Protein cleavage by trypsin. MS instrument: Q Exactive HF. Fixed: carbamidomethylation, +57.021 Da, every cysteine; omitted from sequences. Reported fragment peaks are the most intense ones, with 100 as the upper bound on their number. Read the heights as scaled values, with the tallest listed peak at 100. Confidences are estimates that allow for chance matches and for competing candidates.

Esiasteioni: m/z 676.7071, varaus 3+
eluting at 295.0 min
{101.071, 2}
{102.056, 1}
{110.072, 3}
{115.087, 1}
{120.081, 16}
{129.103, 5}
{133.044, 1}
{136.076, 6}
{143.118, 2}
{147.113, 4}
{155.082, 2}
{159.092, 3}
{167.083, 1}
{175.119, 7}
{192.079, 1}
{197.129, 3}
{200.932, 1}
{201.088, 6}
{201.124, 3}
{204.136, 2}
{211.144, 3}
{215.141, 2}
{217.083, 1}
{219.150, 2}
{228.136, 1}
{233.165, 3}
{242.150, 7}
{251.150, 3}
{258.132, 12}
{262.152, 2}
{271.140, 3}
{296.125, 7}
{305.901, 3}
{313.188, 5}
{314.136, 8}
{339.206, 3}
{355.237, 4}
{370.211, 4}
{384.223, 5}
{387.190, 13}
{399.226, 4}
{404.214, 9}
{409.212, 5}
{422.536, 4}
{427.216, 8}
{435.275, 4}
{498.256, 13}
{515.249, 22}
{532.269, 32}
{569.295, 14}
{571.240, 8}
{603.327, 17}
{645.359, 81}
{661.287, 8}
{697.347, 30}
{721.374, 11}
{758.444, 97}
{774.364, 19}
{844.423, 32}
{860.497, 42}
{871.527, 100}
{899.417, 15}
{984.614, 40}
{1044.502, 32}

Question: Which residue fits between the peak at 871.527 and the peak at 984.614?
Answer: Gap 113.087: leucine or isoleucine (L/I), residue mass 113.084.

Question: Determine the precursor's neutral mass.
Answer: In daltons, 2027.099, from (m/z − 1.00728) × 3.

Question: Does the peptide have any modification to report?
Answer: Negative.

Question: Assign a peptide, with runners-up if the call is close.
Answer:
1. EAFPSELAAQLLLLQQEK	high

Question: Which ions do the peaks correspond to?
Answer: 871.53 is y7+, 758.44 is y6+, 645.36 is y5+, 984.61 is y8+, 532.27 is y4+, 1044.50 is b10+, 515.25 is y4-NH3+, 774.36 is b7+, 120.08 is immonium F, 569.30 is internal PSELAA, 498.26 is internal PSELA, 387.19 is y3-NH3+, 404.21 is y3+, 314.14 is internal PSE, 661.29 is b6+, 296.13 is internal PSE-H2O, 242.15 is internal QL, 201.09 is b2+, 384.22 is internal LAAQ, 129.10 is y1-H2O+, 313.19 is internal AQL, 370.21 is internal LQQ, 147.11 is y1+, 355.24 is internal QLL, 271.14 is internal AAQ, 101.07 is immonium Q, 217.08 is internal SE, 102.06 is a1+